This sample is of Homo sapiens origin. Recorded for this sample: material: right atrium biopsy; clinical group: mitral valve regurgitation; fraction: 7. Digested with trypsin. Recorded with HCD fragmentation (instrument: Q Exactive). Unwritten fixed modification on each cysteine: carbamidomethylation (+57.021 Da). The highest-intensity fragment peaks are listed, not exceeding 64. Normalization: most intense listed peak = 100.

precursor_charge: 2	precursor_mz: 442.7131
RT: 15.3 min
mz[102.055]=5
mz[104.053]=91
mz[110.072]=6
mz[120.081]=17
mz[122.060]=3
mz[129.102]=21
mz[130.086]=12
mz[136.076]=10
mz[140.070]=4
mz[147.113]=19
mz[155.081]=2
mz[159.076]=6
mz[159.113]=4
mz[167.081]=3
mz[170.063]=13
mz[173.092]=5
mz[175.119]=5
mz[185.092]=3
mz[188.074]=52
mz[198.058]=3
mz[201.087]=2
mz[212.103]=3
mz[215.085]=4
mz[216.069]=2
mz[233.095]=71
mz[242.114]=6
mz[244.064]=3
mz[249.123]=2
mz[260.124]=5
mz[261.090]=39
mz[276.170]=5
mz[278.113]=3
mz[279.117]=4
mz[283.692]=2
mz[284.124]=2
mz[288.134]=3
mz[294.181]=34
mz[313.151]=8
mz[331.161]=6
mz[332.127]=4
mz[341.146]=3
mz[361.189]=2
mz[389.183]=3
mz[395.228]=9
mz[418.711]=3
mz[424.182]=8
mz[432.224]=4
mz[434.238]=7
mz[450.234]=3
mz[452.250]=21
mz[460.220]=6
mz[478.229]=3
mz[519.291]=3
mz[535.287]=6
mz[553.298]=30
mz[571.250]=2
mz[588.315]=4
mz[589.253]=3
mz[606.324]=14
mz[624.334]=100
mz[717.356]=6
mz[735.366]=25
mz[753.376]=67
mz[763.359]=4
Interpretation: MEATGTFK [99%]
Mods: none
Mass error: +0.8 ppm
Explained intensity: 76%
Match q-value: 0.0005
Protein match: Long-chain fatty acid transport protein 6 (SLC27A6, Q9Y2P4)
Observed mass: 883.412 Da
Marked peaks:
mz[102.055]=5 = imm. E
mz[104.053]=91 = imm. M
mz[110.072]=6 = unknown
mz[120.081]=17 = imm. F
mz[122.060]=3 = unknown
mz[129.102]=21 = y_1-H2O
mz[130.086]=12 = y_1-NH3
mz[136.076]=10 = unknown
mz[140.070]=4 = unknown
mz[147.113]=19 = y_1
mz[155.081]=2 = AT-H2O internal
mz[159.076]=6 = TG internal
mz[159.113]=4 = unknown
mz[167.081]=3 = unknown
mz[170.063]=13 = unknown
mz[173.092]=5 = AT internal
mz[175.119]=5 = unknown
mz[185.092]=3 = unknown
mz[188.074]=52 = unknown
mz[198.058]=3 = unknown
mz[201.087]=2 = EA internal
mz[212.103]=3 = unknown
mz[215.085]=4 = unknown
mz[216.069]=2 = unknown
mz[233.095]=71 = a_2
mz[242.114]=6 = TGT-H2O internal
mz[244.064]=3 = unknown
mz[249.123]=2 = TF internal
mz[260.124]=5 = TGT internal
mz[261.090]=39 = b_2
mz[276.170]=5 = y_2-H2O
mz[278.113]=3 = unknown
mz[279.117]=4 = unknown
mz[283.692]=2 = unknown
mz[284.124]=2 = unknown
mz[288.134]=3 = unknown
mz[294.181]=34 = y_2
mz[313.151]=8 = unknown
mz[331.161]=6 = ATGT internal
mz[332.127]=4 = b_3
mz[341.146]=3 = unknown
mz[361.189]=2 = unknown
mz[389.183]=3 = unknown
mz[395.228]=9 = y_3
mz[418.711]=3 = unknown
mz[424.182]=8 = unknown
mz[432.224]=4 = unknown
mz[434.238]=7 = y_4-H2O
mz[450.234]=3 = unknown
mz[452.250]=21 = y_4
mz[460.220]=6 = unknown
mz[478.229]=3 = unknown
mz[519.291]=3 = unknown
mz[535.287]=6 = y_5-H2O
mz[553.298]=30 = y_5
mz[571.250]=2 = unknown
mz[588.315]=4 = unknown
mz[589.253]=3 = unknown
mz[606.324]=14 = y_6-H2O
mz[624.334]=100 = y_6
mz[717.356]=6 = unknown
mz[735.366]=25 = y_7-H2O
mz[753.376]=67 = y_7
mz[763.359]=4 = unknown